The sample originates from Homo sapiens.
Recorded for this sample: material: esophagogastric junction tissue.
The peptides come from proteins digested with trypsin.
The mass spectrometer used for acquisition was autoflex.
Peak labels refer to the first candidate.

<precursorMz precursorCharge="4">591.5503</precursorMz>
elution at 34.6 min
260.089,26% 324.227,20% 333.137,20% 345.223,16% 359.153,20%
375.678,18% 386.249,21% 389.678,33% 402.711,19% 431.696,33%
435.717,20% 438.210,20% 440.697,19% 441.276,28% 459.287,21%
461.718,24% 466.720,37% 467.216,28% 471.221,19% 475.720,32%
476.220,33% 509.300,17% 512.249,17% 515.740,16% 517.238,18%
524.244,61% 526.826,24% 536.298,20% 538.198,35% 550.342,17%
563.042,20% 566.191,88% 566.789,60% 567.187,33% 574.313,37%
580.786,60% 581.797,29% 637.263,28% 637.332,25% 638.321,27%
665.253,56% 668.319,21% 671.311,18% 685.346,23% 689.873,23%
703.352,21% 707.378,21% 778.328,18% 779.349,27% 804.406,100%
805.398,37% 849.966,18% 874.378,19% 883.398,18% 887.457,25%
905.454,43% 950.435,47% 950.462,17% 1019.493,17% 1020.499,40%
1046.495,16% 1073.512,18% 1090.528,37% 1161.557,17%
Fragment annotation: {"y4": 459.287, "y5": 574.313, "y6": 703.352, "y7": 804.406, "y7²⁺": 402.711, "y8": 905.454, "y9": 1019.493, "y10": 1090.528, "y13²⁺": 707.378, "y16²⁺": 849.966, "b4": 566.191, "b5": 665.253, "b5²⁺": 333.137, "b6²⁺": 389.678, "b8": 950.435, "b8²⁺": 475.720, "b9²⁺": 524.244, "b10²⁺": 580.786, "b11²⁺": 637.332, "y4-H2O": 441.276, "y6-H2O": 685.346, "y8-H2O": 887.457, "y10-NH3": 1073.512, "b8-H2O²⁺": 466.720, "a4": 538.198, "a5": 637.263, "int PLL": 324.227, "b8²⁺ iso1": 476.220}
Best candidate: HC[+57.0215]MHVLTAPLLANTTEDKPSK (0.99)
Elemental formula: C101H167N29O32S2
Calculated monoisotopic mass: 2362.1773 Da
Mass error: -2.2 ppm
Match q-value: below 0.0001
Measured neutral mass: 2362.172 Da